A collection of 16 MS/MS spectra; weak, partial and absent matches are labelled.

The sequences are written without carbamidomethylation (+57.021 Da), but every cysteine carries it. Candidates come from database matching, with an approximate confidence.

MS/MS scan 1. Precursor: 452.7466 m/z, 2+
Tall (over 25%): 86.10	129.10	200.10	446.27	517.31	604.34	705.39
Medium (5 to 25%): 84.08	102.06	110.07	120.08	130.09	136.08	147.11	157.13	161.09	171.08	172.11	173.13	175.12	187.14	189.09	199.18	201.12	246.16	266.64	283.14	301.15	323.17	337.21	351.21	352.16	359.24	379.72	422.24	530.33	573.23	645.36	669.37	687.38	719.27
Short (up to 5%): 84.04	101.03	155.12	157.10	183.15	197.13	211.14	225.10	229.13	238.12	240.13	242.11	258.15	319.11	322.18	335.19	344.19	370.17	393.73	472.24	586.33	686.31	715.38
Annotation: y1 +R (175.12) | y2 +A (246.16) | y3 +I (359.24) | y4 +S (446.27) | y5 +A (517.31) | y6 +S (604.34) | y7 +T (705.39) | y2-NH3 (229.13) | y6-H2O (586.33) | y7-H2O (687.38) | y7-H2O²⁺ (344.19) | y8-H2O²⁺ (393.73) | internal TS-CO (161.09) | internal TS-H2O (171.08) | internal VT-CO (173.13) | internal TS (189.09) | internal VT (201.12) | L/I immonium (86.10)
Sequence: [Acetyl]-GVTSASIAR selected as M+1
ID confidence: 0.90
Molecular formula: C37H66N12O14 | Measured neutral mass: 903.479 Da (M+1 peak) | Order not fixed by the main ion series: G1-V2

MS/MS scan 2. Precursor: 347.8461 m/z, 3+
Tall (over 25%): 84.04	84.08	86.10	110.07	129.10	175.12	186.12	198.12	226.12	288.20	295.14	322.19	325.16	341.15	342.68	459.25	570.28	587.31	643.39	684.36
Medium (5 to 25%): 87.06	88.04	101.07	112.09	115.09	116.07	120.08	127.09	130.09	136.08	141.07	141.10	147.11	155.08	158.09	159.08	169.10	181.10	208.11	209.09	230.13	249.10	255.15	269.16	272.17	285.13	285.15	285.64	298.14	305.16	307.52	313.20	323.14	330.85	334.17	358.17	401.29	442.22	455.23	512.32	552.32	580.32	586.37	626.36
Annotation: none
Sequence: unknown
Measured neutral mass: 1040.516 Da

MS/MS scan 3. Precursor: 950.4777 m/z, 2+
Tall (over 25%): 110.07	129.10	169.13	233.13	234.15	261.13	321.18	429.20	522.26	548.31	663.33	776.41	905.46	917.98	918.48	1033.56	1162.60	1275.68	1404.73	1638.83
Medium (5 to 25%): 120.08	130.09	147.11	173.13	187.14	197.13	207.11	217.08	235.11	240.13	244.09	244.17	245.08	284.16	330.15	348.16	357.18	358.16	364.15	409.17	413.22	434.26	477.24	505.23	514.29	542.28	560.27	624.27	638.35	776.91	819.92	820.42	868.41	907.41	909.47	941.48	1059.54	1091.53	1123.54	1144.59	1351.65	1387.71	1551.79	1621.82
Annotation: y1 +K (147.11) | y2 +S (234.15) | y3 +S (321.18) | y4 +L (434.26) | y5 +N (548.31) | y6 +D (663.33) | y7 +I (776.41) | y8 +E (905.46) | y9 +K (1033.56) | y10 +E (1162.60) | y11 +L (1275.68) | y12 +E (1404.73) | y13 +F (1551.79) | y14 +S (1638.83) | y14²⁺ (819.92) | b2 +M[Oxidation]I (261.13) | b3 +S (348.16) | b5 +FE (624.27) | b9 (1123.54) | b11 +ID (1351.65) | y1-H2O (129.10) | y1-NH3 (130.09) | y10-H2O (1144.59) | y12-NH3 (1387.71) | y14-NH3 (1621.82) | b2-CH4SO (197.13) | b3-CH4SO (284.16) | b3-H2O (330.15) | b5-CH4SO (560.27) | b9-CH4SO (1059.54) | b15-NH3²⁺ (868.41) | a2 (233.13) | parent-CH4SO²⁺ (917.98) | internal SF-CO (207.11) | internal SF (235.11) | internal EID (358.16) | internal SFE (364.15) | internal ISFE (477.24) | F immonium (120.08) | y14²⁺ 13C (820.42) | parent-CH4SO²⁺ 13C (918.48)
Sequence: M[Oxidation]ISFELEKEIDNLSSK selected as M+1
ID confidence: 0.99
Molecular formula: C82H135N19O30S | Measured neutral mass: 1898.941 Da (M+1 peak) | Order not fixed by the main ion series: M1-I2

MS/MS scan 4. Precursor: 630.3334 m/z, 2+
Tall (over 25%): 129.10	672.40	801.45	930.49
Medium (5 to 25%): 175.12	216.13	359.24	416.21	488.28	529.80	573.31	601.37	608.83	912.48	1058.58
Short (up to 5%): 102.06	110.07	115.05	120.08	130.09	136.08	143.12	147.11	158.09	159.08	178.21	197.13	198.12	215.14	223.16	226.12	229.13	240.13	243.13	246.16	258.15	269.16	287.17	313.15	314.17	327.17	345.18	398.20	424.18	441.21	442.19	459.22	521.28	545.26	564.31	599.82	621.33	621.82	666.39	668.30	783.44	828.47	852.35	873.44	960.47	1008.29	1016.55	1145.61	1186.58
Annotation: y1 +R (175.12) | y2 +A (246.16) | y3 +L (359.24) | y4 +E (488.28) | y5 +I (601.37) | y6 +A (672.40) | y7 +E (801.45) | y8 +E (930.49) | y9 +K (1058.58) | y9²⁺ (529.80) | y10 +S (1145.61) | y10²⁺ (573.31) | y1-NH3 (158.09) | y2-NH3 (229.13) | y7-H2O (783.44) | y8-H2O (912.48) | y9-NH3²⁺ (521.28) | y10-H2O²⁺ (564.31) | internal SK-H2O (198.12) | internal IE-CO (215.14) | internal SK (216.13) | internal KE-H2O (240.13) | internal IE (243.13) | internal KE (258.15) | internal EAI (314.17) | internal SKE-H2O (327.17) | internal SKE (345.18) | E immonium (102.06)
Sequence: [Acetyl]-ASKEEAIELAR selected as M+1
ID confidence: 0.99
Molecular formula: C53H91N15O20 | Measured neutral mass: 1258.652 Da (M+1 peak) | Order not fixed by the main ion series: none

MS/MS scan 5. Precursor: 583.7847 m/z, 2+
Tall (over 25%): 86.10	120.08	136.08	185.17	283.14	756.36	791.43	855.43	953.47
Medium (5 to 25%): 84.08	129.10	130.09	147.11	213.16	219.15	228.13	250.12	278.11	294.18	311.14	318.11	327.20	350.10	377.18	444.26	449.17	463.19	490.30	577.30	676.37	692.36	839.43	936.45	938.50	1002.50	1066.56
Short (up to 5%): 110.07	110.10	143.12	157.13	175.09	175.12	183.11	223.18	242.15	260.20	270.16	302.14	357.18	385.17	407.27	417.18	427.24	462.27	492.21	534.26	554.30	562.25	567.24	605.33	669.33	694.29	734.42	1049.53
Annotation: y1 +K (147.11) | y2 +F (294.18) | y3 +I (407.27) | y4 +M[Oxidation] (554.30) | y5 +D (669.33) | y6 +S (756.36) | y7 +V (855.43) | y8 +F (1002.50) | b2 +YF (311.14) | y1-H2O (129.10) | y1-NH3 (130.09) | y4-CH4SO (490.30) | y5-CH4SO (605.33) | y6-CH4SO (692.36) | y7-CH4SO (791.43) | y8-CH4SO (938.50) | a2 (283.14) | internal VSD (302.14) | internal SDM[Oxidation] (350.10) | internal VSDM[Oxidation] (449.17) | internal SDM[Oxidation]I (463.19) | K-NH3 immonium (84.08) | L/I immonium (86.10) | F immonium (120.08) | Y immonium (136.08)
Sequence: YFVSDM[Oxidation]IFK selected as M+1
ID confidence: 0.99
Molecular formula: C56H80N10O15S | Measured neutral mass: 1165.555 Da (M+1 peak) | Order not fixed by the main ion series: none

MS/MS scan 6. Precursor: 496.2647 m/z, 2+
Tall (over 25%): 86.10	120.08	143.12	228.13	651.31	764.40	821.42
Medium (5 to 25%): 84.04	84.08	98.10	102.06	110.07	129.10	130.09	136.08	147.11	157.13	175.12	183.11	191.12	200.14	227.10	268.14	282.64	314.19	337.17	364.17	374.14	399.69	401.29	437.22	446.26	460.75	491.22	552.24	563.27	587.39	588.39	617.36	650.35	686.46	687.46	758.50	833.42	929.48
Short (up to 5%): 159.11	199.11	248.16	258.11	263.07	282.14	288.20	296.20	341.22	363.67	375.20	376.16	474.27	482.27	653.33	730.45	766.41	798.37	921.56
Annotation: y5 (552.24) | y6 +V (651.31) | y7 +L (764.40) | y8 +G (821.42) | b2 +[Acetyl]-KG (228.13) | b3 +L (341.22) | a1 (143.12) | a2 (200.14) | K-NH3 immonium (84.08) | L/I immonium (86.10)
Sequence: [Acetyl]-KGLVAIT[Phospho]AP
ID confidence: 0.90
Molecular formula: C42H75N10O15P | Precursor error: -0.3 ppm | Measured neutral mass: 990.515 Da | Order not fixed by the main ion series: A5-P9

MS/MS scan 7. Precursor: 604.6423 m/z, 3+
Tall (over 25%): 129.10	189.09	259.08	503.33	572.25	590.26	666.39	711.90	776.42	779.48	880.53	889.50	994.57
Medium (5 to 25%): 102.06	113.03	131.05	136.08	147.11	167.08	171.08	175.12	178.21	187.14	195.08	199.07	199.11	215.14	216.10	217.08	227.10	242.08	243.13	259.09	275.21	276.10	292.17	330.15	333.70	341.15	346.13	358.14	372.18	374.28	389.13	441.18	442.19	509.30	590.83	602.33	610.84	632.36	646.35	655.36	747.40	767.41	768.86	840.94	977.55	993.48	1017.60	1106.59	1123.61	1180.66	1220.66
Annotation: y1 +R (175.12) | y4 +SIK (503.33) | y5 +Y (666.39) | y5²⁺ (333.70) | y6 +I (779.48) | y7 +T (880.53) | y8 +N (994.57) | y9 +E (1123.61) | y10 +P (1220.66) | y10²⁺ (610.84) | b2 +QM[Oxidation] (276.10) | b5 +VTN (590.26) | y8-NH3 (977.55) | y9-NH3 (1106.59) | y10-NH3²⁺ (602.33) | b2-NH3 (259.08) | b3-NH3 (358.14) | b5-H2O (572.25) | internal TI-CO (187.14) | internal PE-CO (199.11) | internal TI (215.14) | internal TN (216.10) | internal PE (227.10) | internal NPE (341.15) | internal TNPE (442.19) | E immonium (102.06) | Y immonium (136.08)
Sequence: QM[Oxidation]VTNPENTIYSIKR selected as M+2
ID confidence: 0.80
Could also be: QM[Oxidation]VTN[Deamidated]PENTIYSIKR selected as M+1, probability 0.10
Measured neutral mass: 1810.905 Da (M+2 peak)

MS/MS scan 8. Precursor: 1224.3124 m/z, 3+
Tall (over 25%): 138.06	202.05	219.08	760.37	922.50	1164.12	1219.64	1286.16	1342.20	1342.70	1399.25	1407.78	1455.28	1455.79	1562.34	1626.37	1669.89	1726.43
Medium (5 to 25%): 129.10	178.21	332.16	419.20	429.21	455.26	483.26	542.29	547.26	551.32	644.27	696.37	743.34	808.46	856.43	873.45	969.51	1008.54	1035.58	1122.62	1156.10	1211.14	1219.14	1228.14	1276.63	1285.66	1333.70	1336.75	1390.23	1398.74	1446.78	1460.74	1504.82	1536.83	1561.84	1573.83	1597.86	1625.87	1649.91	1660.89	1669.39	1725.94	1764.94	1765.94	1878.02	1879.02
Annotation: y4 (551.32) | y7 +SGL (808.46) | y8 +N (922.50) | y9 +L (1035.58) | y10 +S (1122.62) | y12 +IT (1336.75) | y13 +A (1407.78) | y14 +E (1536.83) | y15 +L (1649.91) | y16 +D (1764.94) | y17 +L (1878.02) | y21²⁺ (1164.12) | y22²⁺ +Q (1228.14) | y23²⁺ +D (1285.66) | y24²⁺ +L (1342.20) | y25²⁺ +I (1398.74) | y26²⁺ +L (1455.28) | y27²⁺ +V (1504.82) | y28²⁺ +N (1561.84) | y30²⁺ +GA (1625.87) | y31²⁺ +S (1669.39) | y32²⁺ +L (1725.94) | b2 +AM[Oxidation] (219.08) | b3 +L (332.16) | b4 +S (419.20) | b6 +GA (547.26) | b8 +NV (760.37) | b9 +L (873.45) | b13 (1342.70) | y1-H2O (129.10) | y22-H2O²⁺ (1219.14) | y22-NH3²⁺ (1219.64) | y24-NH3²⁺ (1333.70) | y25-NH3²⁺ (1390.23) | y26-NH3²⁺ (1446.78) | b6-CH4SO (483.26) | b7-NH3 (644.27) | b8-CH4SO (696.37) | b8-NH3 (743.34) | b9-NH3 (856.43) | b10-NH3 (969.51) | y23²⁺ 13C (1286.16) | y25²⁺ 13C (1399.25) | y26²⁺ 13C (1455.79) | y28²⁺ 13C (1562.34) | y30²⁺ 13C (1626.37) | y31²⁺ 13C (1669.89) | y32²⁺ 13C (1726.43) | y16 13C (1765.94) | y17 13C (1879.02)
Sequence: AM[Oxidation]LSGANVLILDQPTNHLDLEAITSLNSGLKEFK selected as M+2
ID confidence: 0.99
Molecular formula: C161H266N42O53S | Measured neutral mass: 3669.915 Da (M+2 peak) | Order not fixed by the main ion series: A1-M2, G5-A6, P14-H17, I23-T24, S28-L30, K31-K34

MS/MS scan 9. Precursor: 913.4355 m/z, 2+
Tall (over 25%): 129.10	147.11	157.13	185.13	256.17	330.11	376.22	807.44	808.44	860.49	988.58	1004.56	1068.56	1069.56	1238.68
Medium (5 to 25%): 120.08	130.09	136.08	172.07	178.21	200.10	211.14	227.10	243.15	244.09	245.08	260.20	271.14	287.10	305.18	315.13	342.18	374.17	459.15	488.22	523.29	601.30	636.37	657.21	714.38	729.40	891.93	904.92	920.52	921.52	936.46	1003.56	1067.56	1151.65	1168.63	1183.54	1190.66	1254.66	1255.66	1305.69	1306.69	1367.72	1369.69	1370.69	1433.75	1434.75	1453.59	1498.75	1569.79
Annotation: y1 +K (147.11) | y2 +L (260.20) | y7 (860.49) | y8 +K (988.58) | y9 +Y (1151.65) | y10 +S (1238.68) | y11 +E (1367.72) | y1-H2O (129.10) | y1-NH3 (130.09) | parent-NH3²⁺ (904.92) | internal PFE (374.17) | internal PFEN (488.22) | internal PFENL (601.30) | internal PFENLL (714.38) | F immonium (120.08) | Y immonium (136.08)
Sequence: [Acetyl]-GN[Deamidated]DEESYKPFENLLK
ID confidence: 0.90
Molecular formula: C81H120N18O30 | Precursor error: +8.0 ppm | Measured neutral mass: 1824.856 Da | Order not fixed by the main ion series: G1-E4, P9-L13

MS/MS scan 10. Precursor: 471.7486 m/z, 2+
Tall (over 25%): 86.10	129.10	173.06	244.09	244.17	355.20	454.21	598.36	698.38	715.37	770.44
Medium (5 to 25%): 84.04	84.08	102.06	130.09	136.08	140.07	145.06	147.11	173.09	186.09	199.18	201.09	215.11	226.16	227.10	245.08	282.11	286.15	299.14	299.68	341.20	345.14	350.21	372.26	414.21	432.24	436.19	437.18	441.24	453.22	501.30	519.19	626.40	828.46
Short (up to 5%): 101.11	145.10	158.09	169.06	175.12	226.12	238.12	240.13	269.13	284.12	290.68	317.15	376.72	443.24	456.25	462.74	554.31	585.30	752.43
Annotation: y1 +K (147.11) | y2 +P (244.17) | y3 +K (372.26) | y4 +E (501.30) | y5 +P (598.36) | y5²⁺ (299.68) | y6²⁺ +T (350.21) | y7 +A (770.44) | y1-H2O (129.10) | y1-NH3 (130.09) | y2-H2O (226.16) | y5-H2O²⁺ (290.68) | y6-H2O²⁺ (341.20) | y7-H2O (752.43) | y7-H2O²⁺ (376.72) | internal PEK (355.20) | internal TPEK (456.25) | E-H2O immonium (84.04) | K-NH3 immonium (84.08) | K immonium (101.11) | E immonium (102.06)
Sequence: [Acetyl]-EATPEKPK selected as M+1
ID confidence: 0.90
Molecular formula: C41H68N10O15 | Measured neutral mass: 941.483 Da (M+1 peak) | Order not fixed by the main ion series: none

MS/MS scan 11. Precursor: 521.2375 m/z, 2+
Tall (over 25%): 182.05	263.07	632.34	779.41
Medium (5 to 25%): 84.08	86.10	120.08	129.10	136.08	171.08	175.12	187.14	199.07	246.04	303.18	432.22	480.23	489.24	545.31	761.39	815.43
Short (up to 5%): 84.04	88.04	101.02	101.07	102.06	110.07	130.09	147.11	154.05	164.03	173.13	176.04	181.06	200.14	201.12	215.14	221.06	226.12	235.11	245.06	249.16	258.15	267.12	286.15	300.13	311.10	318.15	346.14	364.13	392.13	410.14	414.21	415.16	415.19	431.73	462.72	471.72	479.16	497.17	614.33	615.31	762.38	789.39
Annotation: y1 +R (175.12) | y2 +Q (303.18) | y3 +E (432.22) | y4 +L (545.31) | y5 +S (632.34) | y6 +F (779.41) | b2 +DM[Oxidation] (263.07) | b3 +F (410.14) | b4 +S (497.17) | y2-NH3 (286.15) | y3-H2O (414.21) | y3-NH3 (415.19) | y5-H2O (614.33) | y5-NH3 (615.31) | y6-H2O (761.39) | y6-NH3 (762.38) | b2-CH4SO (199.07) | b2-H2O (245.06) | b3-CH4SO (346.14) | b3-H2O (392.13) | b4-H2O (479.16) | a1 (88.04) | parent-CH4SO²⁺ (489.24) | internal SL-CO (173.13) | internal SL (201.12) | internal FS (235.11) | E-H2O immonium (84.04) | L/I immonium (86.10) | Q immonium (101.07) | E immonium (102.06) | F immonium (120.08)
Sequence: DM[Oxidation]FSLEQR
ID confidence: 0.99
Molecular formula: C43H68N12O16S | Precursor error: +0.7 ppm | Measured neutral mass: 1040.460 Da | Order not fixed by the main ion series: D1-M2

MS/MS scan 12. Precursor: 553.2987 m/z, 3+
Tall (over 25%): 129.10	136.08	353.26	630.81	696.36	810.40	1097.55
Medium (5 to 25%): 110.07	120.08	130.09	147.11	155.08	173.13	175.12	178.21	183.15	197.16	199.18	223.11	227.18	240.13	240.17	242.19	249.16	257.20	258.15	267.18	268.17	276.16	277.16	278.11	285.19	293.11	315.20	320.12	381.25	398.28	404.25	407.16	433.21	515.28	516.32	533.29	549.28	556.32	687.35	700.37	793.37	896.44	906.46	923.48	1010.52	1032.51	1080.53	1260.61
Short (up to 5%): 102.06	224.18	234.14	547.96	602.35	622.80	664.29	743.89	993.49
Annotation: none
Sequence: unidentified
Measured neutral mass: 1656.874 Da

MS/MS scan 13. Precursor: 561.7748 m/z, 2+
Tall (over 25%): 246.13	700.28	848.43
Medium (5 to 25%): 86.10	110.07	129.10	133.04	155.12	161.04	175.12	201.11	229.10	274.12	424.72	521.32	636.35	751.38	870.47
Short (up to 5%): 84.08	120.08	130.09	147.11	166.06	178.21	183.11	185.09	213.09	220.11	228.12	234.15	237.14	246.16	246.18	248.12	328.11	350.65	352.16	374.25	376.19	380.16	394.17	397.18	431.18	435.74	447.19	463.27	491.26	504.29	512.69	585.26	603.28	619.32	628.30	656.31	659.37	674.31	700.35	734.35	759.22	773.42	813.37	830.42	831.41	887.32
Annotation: y1 +R (175.12) | y2 +A (246.16) | y3 +K (374.25) | y4 +F (521.32) | y5 +D (636.35) | y6 +D (751.38) | y6²⁺ (376.19) | y7 +P (848.43) | y7²⁺ (424.72) | b2 +CI (274.12) | y4-NH3 (504.29) | y5-NH3 (619.32) | y6-NH3 (734.35) | y7-H2O (830.42) | y7-NH3 (831.41) | a1 (133.04) | a2 (246.13) | internal PD-CO (185.09) | internal PD (213.09) | internal PDD (328.11) | internal PDDFK (603.28) | internal PDDFKA (674.31) | K-NH3 immonium (84.08) | L/I immonium (86.10) | F immonium (120.08)
Sequence: CIPDDFKAR selected as M+1
ID confidence: 0.99
Molecular formula: C48H76N14O15S | Measured neutral mass: 1121.535 Da (M+1 peak) | Order not fixed by the main ion series: C1-I2

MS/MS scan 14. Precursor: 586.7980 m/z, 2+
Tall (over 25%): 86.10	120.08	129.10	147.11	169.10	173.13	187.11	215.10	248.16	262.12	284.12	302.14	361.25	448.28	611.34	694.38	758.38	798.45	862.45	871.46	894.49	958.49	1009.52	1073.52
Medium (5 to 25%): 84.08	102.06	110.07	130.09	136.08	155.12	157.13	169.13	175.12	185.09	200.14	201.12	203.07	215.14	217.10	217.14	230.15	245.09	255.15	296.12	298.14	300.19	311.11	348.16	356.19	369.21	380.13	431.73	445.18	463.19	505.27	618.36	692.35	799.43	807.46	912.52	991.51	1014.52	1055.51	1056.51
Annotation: y1 +K (147.11) | y2 +T (248.16) | y3 +L (361.25) | y4 +S (448.28) | y5 +Y (611.34) | y6 +M[Oxidation] (758.38) | y7 +L (871.46) | y8 +S (958.49) | y9 +D (1073.52) | b2 +VD (215.10) | b3 +S (302.14) | y1-H2O (129.10) | y1-NH3 (130.09) | y2-H2O (230.15) | y6-CH4SO (694.38) | y7-CH4SO (807.46) | y8-CH4SO (894.49) | y9-CH4SO (1009.52) | y9-H2O (1055.51) | b3-H2O (284.12) | a2 (187.11) | internal SL-CO (173.13) | internal SL (201.12) | internal DS (203.07) | internal LT (215.14) | internal M[Oxidation]Y (311.11) | internal SLM[Oxidation] (348.16) | internal DSLM[Oxidation] (463.19) | K-NH3 immonium (84.08) | L/I immonium (86.10) | Y immonium (136.08) | y9-H2O 13C (1056.51)
Sequence: VDSLM[Oxidation]YSLTK
ID confidence: 0.99
Molecular formula: C51H85N11O18S | Precursor error: +1.7 ppm | Measured neutral mass: 1171.581 Da | Order not fixed by the main ion series: none

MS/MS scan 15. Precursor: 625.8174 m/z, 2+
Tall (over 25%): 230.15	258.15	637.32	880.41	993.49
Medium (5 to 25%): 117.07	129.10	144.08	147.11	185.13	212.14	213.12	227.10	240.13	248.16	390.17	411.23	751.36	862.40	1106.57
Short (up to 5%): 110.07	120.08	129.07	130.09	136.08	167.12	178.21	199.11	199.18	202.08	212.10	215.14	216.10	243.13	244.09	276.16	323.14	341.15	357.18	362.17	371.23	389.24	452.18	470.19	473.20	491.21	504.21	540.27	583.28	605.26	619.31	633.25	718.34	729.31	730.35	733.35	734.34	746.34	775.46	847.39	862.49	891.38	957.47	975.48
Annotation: y1 +K (147.11) | y6 (751.36) | y7 +E (880.41) | y8 +I (993.49) | b3 +IGS (258.15) | b4 +I (371.23) | y1-H2O (129.10) | y1-NH3 (130.09) | y6-H2O (733.35) | y6-NH3 (734.34) | y7-H2O (862.40) | y8-H2O (975.48) | b3-H2O (240.13) | a3 (230.15) | internal IE-CO (215.14) | internal IE (243.13) | internal EIN (357.18) | F immonium (120.08)
Sequence: IGSIEINN[Deamidated]DFK
ID confidence: 0.55
Could also be: IGSIEIN[Deamidated]NDFK, probability 0.40
Measured neutral mass: 1249.620 Da

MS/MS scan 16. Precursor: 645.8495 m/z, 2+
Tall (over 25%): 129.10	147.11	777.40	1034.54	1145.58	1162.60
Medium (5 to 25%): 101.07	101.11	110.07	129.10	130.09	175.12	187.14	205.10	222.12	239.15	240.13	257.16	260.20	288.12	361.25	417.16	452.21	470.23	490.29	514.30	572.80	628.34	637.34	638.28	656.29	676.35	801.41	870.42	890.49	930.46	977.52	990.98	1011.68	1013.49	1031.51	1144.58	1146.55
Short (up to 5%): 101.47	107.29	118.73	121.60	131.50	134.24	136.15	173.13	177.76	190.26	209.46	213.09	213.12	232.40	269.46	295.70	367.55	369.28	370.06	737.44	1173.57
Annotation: none
Sequence: unassigned
Measured neutral mass: 1289.684 Da

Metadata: In terms of species, the sample is from Borreliella burgdorferi.